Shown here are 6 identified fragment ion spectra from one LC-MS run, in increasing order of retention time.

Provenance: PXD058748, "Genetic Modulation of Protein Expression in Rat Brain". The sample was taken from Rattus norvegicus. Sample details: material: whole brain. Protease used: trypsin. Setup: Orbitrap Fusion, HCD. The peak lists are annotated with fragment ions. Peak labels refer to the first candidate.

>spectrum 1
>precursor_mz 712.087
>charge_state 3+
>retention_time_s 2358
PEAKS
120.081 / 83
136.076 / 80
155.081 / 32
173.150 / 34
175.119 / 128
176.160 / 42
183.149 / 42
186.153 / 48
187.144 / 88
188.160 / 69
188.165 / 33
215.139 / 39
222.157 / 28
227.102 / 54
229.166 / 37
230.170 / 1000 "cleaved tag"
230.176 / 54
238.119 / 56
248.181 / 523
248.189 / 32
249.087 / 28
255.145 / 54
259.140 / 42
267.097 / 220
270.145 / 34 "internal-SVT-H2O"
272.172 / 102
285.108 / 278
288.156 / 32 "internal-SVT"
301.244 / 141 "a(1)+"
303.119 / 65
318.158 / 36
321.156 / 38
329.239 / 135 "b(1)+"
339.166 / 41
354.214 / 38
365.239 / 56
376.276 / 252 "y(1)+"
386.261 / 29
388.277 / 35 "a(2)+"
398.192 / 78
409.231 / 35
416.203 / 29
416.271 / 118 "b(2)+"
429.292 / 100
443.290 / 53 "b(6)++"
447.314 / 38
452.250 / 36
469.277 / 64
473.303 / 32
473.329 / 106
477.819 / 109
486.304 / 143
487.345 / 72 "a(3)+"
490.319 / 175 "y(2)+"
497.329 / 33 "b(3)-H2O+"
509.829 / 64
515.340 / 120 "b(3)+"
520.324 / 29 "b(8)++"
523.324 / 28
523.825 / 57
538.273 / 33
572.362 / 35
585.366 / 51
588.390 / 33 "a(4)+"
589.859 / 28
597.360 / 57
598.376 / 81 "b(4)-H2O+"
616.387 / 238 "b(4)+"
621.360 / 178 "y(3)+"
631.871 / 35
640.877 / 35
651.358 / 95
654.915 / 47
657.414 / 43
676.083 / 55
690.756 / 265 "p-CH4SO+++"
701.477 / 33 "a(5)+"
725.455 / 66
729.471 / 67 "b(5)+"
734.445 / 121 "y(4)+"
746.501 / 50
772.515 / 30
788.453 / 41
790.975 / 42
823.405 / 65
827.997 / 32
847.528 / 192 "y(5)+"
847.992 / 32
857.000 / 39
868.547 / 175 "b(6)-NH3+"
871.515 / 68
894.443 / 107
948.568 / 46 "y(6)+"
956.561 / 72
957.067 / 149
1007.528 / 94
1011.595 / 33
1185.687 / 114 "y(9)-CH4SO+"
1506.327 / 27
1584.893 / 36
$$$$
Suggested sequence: [TMT6plex]-VSVTIRPGM[Oxidation]TLLMNK[TMT6plex] - very strong

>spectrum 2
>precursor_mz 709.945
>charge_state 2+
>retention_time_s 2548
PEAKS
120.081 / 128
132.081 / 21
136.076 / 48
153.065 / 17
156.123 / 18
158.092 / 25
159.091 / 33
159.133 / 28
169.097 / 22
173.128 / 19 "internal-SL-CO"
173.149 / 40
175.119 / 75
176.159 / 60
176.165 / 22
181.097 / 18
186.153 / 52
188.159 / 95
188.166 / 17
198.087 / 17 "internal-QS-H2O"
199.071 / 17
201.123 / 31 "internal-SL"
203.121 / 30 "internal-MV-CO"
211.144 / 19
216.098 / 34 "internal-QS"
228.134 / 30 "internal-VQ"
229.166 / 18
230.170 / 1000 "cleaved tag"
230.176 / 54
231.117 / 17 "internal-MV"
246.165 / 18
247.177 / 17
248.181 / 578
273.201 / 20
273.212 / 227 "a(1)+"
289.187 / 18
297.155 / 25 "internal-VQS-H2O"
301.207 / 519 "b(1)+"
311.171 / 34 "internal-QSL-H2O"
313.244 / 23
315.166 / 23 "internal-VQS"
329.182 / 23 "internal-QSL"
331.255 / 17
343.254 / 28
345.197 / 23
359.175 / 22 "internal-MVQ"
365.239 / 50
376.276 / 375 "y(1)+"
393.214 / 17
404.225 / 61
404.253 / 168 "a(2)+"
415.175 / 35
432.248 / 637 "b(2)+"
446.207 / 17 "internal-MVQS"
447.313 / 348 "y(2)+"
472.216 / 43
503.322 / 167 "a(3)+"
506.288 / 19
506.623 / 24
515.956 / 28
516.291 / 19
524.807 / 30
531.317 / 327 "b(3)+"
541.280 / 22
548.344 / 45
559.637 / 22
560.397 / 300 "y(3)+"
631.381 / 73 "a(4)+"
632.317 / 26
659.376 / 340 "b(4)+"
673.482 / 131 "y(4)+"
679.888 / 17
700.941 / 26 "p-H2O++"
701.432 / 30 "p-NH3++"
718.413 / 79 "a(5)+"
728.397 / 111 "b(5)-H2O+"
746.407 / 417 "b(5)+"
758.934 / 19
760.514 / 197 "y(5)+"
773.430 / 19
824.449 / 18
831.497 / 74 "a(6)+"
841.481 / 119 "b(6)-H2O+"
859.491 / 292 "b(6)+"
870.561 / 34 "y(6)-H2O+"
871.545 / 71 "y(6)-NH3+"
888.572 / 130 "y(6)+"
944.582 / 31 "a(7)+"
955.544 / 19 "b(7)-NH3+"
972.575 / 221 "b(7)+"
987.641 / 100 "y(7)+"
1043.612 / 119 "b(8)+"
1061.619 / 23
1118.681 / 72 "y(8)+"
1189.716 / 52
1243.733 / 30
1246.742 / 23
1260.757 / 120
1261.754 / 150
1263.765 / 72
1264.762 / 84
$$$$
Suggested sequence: [TMT6plex]-AMVQSLLAK[TMT6plex] - very strong

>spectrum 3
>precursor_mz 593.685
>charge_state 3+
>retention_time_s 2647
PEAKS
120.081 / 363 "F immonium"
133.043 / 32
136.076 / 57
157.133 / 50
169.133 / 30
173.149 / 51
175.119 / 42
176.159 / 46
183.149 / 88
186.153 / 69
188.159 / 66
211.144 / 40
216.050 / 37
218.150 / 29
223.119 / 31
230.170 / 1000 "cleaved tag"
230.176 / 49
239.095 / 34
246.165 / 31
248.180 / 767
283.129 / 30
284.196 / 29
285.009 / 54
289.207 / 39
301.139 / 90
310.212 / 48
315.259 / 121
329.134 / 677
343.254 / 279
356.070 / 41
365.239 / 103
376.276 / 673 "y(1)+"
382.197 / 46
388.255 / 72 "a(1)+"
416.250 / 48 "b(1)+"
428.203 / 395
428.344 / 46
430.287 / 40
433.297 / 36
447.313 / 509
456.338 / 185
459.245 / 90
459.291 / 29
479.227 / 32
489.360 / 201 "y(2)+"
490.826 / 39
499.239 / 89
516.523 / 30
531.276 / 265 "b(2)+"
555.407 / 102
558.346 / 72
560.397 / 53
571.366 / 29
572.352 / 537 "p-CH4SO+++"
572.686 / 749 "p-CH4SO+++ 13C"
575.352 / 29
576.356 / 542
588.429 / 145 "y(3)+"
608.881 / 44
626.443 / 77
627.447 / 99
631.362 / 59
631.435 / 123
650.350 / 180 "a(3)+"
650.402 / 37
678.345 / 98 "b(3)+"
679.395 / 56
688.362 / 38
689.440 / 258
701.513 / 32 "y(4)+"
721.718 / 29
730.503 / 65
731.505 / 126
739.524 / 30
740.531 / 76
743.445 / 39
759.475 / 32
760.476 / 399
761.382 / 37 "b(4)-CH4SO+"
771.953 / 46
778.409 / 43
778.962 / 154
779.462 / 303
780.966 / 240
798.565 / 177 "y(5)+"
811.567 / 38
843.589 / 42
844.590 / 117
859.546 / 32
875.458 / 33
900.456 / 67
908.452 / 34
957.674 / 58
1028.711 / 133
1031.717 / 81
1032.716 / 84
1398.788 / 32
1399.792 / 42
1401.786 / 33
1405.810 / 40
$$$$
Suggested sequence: [TMT6plex]-WDFM[Oxidation]RPIVLK[TMT6plex] - very strong

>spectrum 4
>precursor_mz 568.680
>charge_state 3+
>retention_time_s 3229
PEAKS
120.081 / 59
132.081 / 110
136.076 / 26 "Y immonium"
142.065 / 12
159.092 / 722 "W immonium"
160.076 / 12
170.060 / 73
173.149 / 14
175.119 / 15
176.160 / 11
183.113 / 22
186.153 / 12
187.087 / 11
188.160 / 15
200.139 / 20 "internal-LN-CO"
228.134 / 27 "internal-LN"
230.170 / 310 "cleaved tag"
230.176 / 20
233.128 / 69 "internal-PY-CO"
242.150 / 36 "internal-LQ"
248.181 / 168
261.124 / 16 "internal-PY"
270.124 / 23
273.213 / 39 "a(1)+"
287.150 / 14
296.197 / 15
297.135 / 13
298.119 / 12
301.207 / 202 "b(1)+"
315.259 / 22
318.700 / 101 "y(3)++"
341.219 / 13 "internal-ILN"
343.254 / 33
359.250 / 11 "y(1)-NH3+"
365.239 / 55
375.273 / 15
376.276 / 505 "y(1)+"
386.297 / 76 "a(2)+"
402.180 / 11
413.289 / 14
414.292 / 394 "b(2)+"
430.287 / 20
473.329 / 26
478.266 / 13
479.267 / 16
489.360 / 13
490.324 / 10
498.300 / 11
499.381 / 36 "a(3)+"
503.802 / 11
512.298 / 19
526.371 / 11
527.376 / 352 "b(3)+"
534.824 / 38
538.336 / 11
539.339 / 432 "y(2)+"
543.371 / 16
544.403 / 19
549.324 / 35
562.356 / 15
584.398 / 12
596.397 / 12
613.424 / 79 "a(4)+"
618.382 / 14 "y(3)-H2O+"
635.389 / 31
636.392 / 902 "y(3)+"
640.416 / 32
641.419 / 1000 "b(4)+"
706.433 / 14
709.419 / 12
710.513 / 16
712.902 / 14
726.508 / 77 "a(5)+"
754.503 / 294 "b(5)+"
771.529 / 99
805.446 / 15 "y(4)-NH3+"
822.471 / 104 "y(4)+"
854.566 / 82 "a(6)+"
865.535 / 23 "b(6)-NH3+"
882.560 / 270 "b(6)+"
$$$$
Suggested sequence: [TMT6plex]-AILNLQWPYK[TMT6plex] - very strong

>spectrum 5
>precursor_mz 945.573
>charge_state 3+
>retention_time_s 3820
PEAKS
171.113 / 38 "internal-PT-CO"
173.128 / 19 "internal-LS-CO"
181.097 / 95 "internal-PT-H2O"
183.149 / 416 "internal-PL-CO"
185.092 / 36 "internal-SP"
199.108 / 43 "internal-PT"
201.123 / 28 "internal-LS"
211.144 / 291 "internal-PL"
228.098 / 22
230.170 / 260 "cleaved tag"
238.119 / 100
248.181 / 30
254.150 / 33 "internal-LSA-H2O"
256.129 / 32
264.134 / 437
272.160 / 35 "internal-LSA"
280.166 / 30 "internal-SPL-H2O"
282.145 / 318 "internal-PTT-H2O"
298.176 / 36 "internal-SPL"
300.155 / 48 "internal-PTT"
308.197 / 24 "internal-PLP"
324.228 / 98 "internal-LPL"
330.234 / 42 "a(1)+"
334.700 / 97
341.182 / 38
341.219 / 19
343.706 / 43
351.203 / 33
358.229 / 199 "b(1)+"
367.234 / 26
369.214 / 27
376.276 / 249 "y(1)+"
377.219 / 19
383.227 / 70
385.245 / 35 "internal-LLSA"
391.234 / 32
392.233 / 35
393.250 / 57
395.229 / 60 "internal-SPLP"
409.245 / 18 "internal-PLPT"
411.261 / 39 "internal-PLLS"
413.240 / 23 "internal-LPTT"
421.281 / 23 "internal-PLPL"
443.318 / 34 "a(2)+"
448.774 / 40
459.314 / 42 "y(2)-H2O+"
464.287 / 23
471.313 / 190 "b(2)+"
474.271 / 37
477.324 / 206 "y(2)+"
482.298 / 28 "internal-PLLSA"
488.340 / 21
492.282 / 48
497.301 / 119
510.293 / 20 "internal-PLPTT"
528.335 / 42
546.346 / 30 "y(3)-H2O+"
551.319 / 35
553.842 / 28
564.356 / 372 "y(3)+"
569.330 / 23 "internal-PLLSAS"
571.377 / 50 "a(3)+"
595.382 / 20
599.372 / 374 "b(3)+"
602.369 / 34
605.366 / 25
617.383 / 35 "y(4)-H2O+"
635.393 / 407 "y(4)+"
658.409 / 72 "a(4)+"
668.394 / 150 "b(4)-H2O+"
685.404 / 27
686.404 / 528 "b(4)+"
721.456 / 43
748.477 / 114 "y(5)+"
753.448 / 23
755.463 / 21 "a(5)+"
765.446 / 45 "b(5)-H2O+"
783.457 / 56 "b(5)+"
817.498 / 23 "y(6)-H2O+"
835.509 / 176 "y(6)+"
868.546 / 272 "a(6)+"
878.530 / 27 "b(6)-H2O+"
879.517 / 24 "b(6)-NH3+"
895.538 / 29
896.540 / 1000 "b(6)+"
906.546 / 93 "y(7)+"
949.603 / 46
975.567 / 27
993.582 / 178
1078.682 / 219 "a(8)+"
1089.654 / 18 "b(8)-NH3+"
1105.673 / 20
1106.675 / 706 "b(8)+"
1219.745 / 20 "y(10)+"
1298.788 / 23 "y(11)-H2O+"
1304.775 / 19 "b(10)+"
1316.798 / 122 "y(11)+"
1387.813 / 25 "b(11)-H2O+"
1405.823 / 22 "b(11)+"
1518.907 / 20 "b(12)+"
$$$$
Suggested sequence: [TMT6plex]-QLQSPLPLPTTLPLLSASIASTK[TMT6plex] - very strong

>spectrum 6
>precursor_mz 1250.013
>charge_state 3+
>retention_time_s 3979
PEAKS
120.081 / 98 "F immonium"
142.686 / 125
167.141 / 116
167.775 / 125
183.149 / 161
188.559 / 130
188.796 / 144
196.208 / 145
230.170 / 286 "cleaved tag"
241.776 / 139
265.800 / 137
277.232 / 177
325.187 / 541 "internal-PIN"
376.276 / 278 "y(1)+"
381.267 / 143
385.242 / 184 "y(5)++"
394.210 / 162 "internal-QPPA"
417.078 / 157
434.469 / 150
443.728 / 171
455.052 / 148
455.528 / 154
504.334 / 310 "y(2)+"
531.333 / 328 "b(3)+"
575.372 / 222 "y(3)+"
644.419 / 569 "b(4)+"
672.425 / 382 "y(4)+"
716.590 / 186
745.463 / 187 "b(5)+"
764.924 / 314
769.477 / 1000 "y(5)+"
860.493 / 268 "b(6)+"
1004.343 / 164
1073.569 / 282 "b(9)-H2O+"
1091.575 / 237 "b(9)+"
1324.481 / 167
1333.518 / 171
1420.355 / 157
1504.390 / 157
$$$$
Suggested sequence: [TMT6plex]-STLITDGSSPINLFSTAFGLLGLGSDGQPPAQK[TMT6plex] - strong